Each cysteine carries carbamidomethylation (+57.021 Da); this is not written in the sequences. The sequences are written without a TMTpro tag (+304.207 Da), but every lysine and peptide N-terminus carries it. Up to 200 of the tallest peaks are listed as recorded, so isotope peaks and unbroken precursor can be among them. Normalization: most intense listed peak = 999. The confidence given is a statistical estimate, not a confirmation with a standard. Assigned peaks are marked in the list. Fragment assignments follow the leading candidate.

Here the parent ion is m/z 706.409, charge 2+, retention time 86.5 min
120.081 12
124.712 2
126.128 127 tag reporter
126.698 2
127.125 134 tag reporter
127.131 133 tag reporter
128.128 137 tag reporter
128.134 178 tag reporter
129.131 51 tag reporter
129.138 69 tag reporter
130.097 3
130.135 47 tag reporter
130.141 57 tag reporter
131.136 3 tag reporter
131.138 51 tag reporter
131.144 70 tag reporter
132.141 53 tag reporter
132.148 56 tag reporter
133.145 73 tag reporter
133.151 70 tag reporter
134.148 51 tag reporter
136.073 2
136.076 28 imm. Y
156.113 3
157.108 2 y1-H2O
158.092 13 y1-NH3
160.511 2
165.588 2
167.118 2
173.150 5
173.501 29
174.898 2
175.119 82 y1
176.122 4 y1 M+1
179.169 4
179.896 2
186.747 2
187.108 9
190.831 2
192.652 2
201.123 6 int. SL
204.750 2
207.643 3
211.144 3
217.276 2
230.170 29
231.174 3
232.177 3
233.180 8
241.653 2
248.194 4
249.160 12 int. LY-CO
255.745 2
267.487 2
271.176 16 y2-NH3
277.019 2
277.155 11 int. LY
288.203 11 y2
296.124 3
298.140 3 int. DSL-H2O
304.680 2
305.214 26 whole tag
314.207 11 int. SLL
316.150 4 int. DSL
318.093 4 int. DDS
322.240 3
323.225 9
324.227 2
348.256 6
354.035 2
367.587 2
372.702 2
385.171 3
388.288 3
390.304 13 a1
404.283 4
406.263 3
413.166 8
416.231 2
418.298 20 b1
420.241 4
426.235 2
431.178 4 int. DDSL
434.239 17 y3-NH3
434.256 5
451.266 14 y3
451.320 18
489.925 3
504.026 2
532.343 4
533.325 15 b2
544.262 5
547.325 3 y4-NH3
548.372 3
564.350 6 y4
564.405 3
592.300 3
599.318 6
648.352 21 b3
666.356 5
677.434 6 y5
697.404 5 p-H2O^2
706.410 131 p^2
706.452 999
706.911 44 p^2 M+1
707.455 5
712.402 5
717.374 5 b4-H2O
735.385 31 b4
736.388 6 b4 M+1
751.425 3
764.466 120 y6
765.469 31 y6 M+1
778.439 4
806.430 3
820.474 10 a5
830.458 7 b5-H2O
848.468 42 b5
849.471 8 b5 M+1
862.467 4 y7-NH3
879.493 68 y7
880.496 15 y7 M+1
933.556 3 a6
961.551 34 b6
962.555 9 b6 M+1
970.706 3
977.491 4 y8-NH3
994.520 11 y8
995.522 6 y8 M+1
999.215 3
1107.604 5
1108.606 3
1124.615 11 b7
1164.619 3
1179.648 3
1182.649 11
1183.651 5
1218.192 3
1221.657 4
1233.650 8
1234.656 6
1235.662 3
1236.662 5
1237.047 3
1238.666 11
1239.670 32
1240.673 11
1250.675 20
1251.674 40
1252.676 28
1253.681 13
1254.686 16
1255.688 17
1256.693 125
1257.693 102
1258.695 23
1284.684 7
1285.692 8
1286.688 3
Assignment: LDDSLLYLR (very high)
Intensity explained: 56%
Source protein: Large ribosomal subunit protein bL19m (Mrpl19, A6IAH2)
Protein positions: 183-191
Taxon: Rattus norvegicus
Observed mass: 1410.803 Da

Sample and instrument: Derived from Rattus norvegicus. Conditions of this sample: material: whole brain. The digest was prepared with trypsin. Spectra from Orbitrap Fusion, fragmentation method HCD.